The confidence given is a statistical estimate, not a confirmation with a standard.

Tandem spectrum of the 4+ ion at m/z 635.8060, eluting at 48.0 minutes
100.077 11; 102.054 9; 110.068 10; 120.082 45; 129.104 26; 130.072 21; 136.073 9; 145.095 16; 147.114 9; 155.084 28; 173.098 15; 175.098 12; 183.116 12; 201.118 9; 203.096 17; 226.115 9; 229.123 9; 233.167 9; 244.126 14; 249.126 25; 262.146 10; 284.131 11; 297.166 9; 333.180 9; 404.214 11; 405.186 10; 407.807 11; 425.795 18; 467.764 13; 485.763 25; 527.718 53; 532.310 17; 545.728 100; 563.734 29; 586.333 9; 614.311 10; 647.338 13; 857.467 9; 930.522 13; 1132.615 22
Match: ATEFLDSDSGEQKSDGLLDKAADK
Match confidence: highly likely
Elemental formula: C106H170N28O44 | Share of listed intensity explained: 29% | Bonds covered: 6 of 23 | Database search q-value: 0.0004 | From protein: Uncharacterized protein (Cgl0969, Q8NRS6) | Location: 40-63 | Species: Corynebacterium glutamicum | Order taken from the database: A1-D15, G16-L18, A22-D23
Ion assignments:
ion	m/z
y1 +K	147.114
y3 +AD	333.180
y4 +A	404.214
y5 +K	532.310
y6 +D	647.338
y9 +GLL	930.522
y1-H2O	129.104
y2-H2O	244.126
b2-H2O	155.084
a2	145.095
immonium E	102.054
immonium F	120.082

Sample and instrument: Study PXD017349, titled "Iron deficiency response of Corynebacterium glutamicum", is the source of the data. The sample material stems from Corynebacterium glutamicum ATCC 13032. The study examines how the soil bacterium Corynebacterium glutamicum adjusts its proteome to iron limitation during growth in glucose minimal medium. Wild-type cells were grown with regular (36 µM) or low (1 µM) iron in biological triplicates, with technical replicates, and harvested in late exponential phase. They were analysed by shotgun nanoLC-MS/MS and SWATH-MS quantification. Recorded for this sample: strain: ATCC 13032; genotype: wild type; material: cells; medium: glucose minimal medium; time: late exponential phase; treatment: regular iron; dose: 36 µM iron. Digested with trypsin. Measured on TripleTOF 6600.